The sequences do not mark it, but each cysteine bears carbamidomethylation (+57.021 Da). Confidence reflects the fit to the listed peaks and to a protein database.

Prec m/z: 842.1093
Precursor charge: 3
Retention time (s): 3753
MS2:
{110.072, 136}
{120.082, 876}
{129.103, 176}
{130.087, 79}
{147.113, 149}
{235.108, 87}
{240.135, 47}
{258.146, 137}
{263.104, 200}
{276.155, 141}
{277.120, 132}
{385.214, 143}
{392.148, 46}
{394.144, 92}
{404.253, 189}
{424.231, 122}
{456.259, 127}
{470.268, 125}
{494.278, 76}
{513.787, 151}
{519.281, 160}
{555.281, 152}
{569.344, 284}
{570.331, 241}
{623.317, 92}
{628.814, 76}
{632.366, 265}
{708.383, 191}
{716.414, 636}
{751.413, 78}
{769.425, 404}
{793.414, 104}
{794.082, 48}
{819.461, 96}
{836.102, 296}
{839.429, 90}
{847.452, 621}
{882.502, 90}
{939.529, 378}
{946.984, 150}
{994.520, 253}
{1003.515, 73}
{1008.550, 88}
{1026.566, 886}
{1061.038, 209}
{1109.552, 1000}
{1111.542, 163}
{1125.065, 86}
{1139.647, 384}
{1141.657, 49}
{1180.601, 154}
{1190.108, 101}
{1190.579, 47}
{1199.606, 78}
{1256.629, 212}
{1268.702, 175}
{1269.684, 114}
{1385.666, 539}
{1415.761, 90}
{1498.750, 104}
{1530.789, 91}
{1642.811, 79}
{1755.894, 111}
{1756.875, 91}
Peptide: RVAELFMFDFEISGIHLDKEK
Reliability: 0.99
Elemental formula: C116H178N28O33S
Monoisotopic mass: 2523.2832 Da
Precursor mass error: +9.1 ppm
Cleavages seen: 17 of 20
Protein match: Mitochondrial intermediate peptidase (MIPEP, Q99797)
Location: 181-201
Precursor neutral mass: 2523.306 Da
Order taken from the database: R1-E4
Annotated peaks:
| m/z | ion |
|---|---|
| 110.072 | imm. H |
| 120.082 | imm. F |
| 129.103 | y1-H2O+ |
| 130.087 | y1-NH3+ |
| 147.113 | y1+ |
| 235.108 | internal-FD-CO |
| 258.146 | y2-H2O+ |
| 263.104 | internal-FD |
| 276.155 | y2+ |
| 277.120 | internal-FE |
| 385.214 | y6++ |
| 392.148 | internal-DFE |
| 394.144 | internal-MFD |
| 404.253 | y3+ |
| 424.231 | b7++ |
| 456.259 | b4+ |
| 470.268 | y8++ |
| 494.278 | internal-HLDK |
| 513.787 | y9++ |
| 519.281 | y4+ |
| 555.281 | b9++ |
| 569.344 | b5+ |
| 570.331 | y10++ |
| 628.814 | b10++ |
| 632.366 | y5+ |
| 708.383 | y12++ |
| 716.414 | b6+ |
| 751.413 | y6-H2O+ |
| 769.425 | y6+ |
| 819.461 | a7+ |
| 836.102 | precursor-H2O+++ |
| 839.429 | y14++ |
| 847.452 | b7+ |
| 882.502 | y7+ |
| 939.529 | y8+ |
| 946.984 | b16++ |
| 994.520 | b8+ |
| 1003.515 | b17++ |
| 1008.550 | y9-H2O+ |
| 1026.566 | y9+ |
| 1061.038 | b18++ |
| 1109.552 | b9+ |
| 1139.647 | y10+ |
| 1180.601 | b20-H2O++ |
| 1256.629 | b10+ |
| 1268.702 | y11+ |
| 1385.666 | b11+ |
| 1415.761 | y12+ |
| 1498.750 | b12+ |
| 1530.789 | y13+ |
| 1642.811 | b14+ |
| 1755.894 | b15+ |

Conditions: Species of origin: Homo sapiens. Cleaved with trypsin. Spectra were acquired by HCD fragmentation.